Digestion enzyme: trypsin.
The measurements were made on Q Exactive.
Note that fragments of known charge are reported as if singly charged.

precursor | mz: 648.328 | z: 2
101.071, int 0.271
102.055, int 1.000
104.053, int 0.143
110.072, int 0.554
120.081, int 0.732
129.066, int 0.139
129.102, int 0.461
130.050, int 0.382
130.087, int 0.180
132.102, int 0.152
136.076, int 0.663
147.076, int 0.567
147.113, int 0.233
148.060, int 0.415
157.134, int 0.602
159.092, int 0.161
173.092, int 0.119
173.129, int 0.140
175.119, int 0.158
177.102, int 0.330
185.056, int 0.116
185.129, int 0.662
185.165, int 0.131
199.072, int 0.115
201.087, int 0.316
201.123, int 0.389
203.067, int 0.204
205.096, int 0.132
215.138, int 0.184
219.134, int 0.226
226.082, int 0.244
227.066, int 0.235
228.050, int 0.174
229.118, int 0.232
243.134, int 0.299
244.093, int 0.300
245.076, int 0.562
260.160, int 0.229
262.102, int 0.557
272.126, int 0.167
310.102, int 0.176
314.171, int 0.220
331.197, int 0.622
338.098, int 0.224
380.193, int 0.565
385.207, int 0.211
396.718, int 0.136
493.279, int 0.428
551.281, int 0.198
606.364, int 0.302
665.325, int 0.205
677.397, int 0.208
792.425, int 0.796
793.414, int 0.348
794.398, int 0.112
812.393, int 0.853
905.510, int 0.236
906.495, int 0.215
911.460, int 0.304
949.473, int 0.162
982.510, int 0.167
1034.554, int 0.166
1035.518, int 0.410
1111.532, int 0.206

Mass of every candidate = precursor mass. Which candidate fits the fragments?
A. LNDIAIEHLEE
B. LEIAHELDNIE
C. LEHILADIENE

The answer is LEHILADIENE, option C. Compare the matched b and y ions: 1 for A, 3 for B and 11 for C.

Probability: 99%
Annotation: 148.060 = y1 +E; 262.102 = y2 +N; 243.134 = b2 +LE; 380.193 = b3 +H; 493.279 = b4 +I; 606.364 = b5 +L; 677.397 = b6 +A; 792.425 = b7 +D; 396.718 = b7^2; 905.510 = b8 +I; 1034.554 = b9 +E; 130.050 = y1-H2O; 244.093 = y2-H2O; 245.076 = y2-NH3; 1035.518 = y9-H2O; 215.138 = a2; 102.055 = immonium E; 110.072 = immonium H